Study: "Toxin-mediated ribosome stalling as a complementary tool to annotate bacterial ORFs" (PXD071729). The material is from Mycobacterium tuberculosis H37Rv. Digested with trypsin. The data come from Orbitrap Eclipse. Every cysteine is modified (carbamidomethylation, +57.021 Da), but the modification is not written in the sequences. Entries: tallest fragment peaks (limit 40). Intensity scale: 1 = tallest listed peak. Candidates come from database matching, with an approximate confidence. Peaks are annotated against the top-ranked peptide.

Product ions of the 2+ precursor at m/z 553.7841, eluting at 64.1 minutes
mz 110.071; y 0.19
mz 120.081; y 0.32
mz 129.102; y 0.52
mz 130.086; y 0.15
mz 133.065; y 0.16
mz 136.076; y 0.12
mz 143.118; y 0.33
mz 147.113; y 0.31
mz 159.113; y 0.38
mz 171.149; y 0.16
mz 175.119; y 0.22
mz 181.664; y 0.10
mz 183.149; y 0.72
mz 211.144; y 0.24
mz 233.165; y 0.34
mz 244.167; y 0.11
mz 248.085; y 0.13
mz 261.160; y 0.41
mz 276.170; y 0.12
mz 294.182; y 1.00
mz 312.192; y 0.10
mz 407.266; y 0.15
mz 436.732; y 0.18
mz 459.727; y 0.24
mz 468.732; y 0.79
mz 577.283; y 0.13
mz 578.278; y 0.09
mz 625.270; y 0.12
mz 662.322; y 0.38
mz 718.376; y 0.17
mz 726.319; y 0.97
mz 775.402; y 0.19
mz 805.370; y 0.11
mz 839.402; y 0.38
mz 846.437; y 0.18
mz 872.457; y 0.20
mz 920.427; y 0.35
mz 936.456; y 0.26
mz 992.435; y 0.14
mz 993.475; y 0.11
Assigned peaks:
y1 +K	147.113
y5	625.270
y6 +T	726.319
y7 +L	839.402
y8 +P	936.456
y8++	468.732
y1-H2O	129.102
y1-NH3	130.086
y6-CH4SO	662.322
y7-CH4SO	775.402
y8-CH4SO	872.457
y8-CH4SO++	436.732
y8-H2O++	459.727
a2	143.118
int(PLT-H2O)	294.182
int(PLT)	312.192
Proposed peptide: GIPLTMEM(+15.99)AK
Estimated probability: 0.60
Other possibilities: GIPLTM(+15.99)EMAK, probability 0.35
The doubt is over which residue is modified.
Taxon: Mycobacterium tuberculosis | Observed mass: 1105.554 Da